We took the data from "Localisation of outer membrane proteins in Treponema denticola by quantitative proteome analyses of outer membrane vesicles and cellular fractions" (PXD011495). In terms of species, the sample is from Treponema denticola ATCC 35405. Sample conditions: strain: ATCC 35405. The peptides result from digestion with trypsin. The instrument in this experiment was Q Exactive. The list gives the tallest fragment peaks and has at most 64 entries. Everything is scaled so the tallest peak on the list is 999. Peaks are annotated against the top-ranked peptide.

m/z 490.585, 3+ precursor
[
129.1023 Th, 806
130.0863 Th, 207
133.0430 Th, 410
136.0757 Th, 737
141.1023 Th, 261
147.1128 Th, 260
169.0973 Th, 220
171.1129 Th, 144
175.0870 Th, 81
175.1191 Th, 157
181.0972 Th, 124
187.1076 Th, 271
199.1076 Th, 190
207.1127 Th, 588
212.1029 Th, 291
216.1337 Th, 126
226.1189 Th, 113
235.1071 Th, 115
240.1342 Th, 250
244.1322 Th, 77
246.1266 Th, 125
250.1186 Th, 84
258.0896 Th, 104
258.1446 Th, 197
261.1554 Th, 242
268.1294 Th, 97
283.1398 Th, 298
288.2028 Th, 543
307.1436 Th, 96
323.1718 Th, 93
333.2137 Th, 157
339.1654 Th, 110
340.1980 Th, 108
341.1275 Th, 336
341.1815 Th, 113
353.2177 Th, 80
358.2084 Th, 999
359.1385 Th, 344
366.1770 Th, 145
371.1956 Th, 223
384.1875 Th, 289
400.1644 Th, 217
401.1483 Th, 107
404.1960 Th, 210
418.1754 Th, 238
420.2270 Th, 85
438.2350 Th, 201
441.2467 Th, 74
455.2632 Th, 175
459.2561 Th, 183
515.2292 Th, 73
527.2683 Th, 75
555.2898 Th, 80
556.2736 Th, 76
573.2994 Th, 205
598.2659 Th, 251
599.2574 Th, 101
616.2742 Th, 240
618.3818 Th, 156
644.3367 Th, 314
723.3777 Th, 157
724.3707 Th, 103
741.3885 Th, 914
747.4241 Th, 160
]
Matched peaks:
y1	147.1128
y2	261.1554
y3	358.2084
y4	459.2561
y5	573.2994
y6	644.3367
y7	741.3885
y7(2+)	371.1956
b2	258.1446
b5	616.2742
y1-H2O	129.1023
y1-NH3	130.0863
y2-NH3	244.1322
y3-H2O	340.1980
y3-NH3	341.1815
y4-H2O	441.2467
y5-H2O	555.2898
y5-NH3	556.2736
y7-H2O	723.3777
b2-H2O	240.1342
b3-H2O(2+)	169.0973
b4-H2O	438.2350
b5-H2O	598.2659
int(PAN)	283.1398
int(PTC[+57.0215]-H2O)	341.1275
int(PTC[+57.0215])	359.1385
int(PANT)	384.1875
imm(C(cam))	133.0430
Peptide call: EKPTC[+57.0215]IPANTPNK, very high
Formula: C62H104N18O21S | Monoisotopic mass: 1468.7344 Da | Backbone bonds with an ion: 9 of 12 | Protein: Hemin-binding protein B (hbpB, Q73L11) | Protein's organism: Treponema denticola | Neutral mass: 1468.733 Da